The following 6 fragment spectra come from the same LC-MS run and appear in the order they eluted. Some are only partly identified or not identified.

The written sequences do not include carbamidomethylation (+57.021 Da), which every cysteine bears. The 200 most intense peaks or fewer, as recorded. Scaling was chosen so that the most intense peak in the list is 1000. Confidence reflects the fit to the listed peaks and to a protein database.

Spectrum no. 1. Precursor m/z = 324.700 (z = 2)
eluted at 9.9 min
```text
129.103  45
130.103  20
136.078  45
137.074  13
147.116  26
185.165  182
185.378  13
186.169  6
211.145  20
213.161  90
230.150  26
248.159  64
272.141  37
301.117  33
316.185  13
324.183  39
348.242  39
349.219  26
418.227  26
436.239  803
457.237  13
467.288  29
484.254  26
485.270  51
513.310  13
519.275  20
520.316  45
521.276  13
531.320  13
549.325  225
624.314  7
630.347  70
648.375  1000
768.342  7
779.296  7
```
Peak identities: -
Top hit: unassigned

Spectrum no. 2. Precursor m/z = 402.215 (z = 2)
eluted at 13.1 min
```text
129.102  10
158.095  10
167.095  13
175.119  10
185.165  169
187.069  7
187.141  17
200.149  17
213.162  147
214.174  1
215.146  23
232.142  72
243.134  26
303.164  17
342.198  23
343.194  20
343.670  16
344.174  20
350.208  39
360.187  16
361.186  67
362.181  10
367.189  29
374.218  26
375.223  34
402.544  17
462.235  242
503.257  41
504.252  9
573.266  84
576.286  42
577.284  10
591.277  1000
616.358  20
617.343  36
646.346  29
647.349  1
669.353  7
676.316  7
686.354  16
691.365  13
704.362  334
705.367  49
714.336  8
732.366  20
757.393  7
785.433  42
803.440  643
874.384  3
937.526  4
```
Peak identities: 591.277 y(5) | 704.362 y(6) | 462.235 y(4) | 185.165 a(2) | 213.162 b(2) | 573.266 y(5)-H2O | 232.142 y(2) | 361.186 y(3) | 705.367 y(6) iso1 | 243.134 internal-LE | 344.174 y(6)-NH3^2 | 686.354 y(6)-H2O | 158.095 y(1)-NH3 | 175.119 y(1)
Top hit: VLETEGR
Assignment confidence: 0.95
Theoretical neutral mass: 802.4185 Da | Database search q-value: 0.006 | Order not shown by the fragments: none

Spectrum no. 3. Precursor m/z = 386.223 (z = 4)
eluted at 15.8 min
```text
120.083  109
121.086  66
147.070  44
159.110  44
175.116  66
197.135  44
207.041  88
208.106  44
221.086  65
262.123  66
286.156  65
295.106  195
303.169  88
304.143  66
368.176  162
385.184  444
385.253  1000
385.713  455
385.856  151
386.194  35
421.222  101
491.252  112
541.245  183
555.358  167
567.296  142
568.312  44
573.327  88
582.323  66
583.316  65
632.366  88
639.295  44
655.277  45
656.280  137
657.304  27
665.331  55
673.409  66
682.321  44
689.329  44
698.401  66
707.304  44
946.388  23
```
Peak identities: -
Top hit: unidentified

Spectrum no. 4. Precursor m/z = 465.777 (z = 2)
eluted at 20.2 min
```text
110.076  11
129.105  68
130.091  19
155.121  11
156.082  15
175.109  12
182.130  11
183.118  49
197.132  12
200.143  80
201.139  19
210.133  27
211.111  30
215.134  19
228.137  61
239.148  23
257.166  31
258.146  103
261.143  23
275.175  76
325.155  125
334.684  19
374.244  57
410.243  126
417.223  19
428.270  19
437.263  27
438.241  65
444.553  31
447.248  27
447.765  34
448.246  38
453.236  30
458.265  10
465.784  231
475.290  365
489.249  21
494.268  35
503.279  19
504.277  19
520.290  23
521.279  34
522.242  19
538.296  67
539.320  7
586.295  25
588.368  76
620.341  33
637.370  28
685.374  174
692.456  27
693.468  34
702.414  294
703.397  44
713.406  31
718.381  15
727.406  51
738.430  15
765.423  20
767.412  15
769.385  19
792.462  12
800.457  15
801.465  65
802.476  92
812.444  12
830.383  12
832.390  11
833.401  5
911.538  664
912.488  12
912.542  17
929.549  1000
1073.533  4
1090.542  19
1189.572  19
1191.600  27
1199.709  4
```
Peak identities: -
Top hit: no reliable match

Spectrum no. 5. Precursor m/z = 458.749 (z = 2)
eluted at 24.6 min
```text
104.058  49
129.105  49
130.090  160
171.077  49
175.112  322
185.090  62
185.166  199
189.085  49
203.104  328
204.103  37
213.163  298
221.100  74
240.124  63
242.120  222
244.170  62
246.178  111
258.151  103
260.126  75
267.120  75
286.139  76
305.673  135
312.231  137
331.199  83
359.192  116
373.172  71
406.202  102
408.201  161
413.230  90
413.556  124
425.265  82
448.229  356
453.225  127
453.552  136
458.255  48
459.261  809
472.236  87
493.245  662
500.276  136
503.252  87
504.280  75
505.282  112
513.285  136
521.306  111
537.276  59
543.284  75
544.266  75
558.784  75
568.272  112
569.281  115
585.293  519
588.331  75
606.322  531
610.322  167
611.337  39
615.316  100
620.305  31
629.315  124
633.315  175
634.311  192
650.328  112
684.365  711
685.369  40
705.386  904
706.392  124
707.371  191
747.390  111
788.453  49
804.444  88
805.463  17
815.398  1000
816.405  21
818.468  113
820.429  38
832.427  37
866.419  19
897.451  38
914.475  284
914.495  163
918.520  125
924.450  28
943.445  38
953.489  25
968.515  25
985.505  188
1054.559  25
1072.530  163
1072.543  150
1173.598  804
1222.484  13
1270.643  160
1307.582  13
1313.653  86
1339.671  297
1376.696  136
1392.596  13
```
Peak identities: -
Top hit: none found

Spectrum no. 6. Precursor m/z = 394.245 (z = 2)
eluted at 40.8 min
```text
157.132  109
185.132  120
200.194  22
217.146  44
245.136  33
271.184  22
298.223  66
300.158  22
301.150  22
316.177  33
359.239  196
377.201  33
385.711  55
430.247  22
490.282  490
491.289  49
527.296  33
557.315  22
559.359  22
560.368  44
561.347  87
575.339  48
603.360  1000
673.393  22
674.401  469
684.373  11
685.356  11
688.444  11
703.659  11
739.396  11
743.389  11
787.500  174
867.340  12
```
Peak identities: 603.360 y(5) | 490.282 y(4) | 674.401 y(6) | 359.239 y(3) | 185.132 b(2) | 157.132 a(2) | 491.289 y(4) iso1
Top hit: LALMALR
Assignment confidence: 0.80

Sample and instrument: Proteolysis was carried out with trypsin.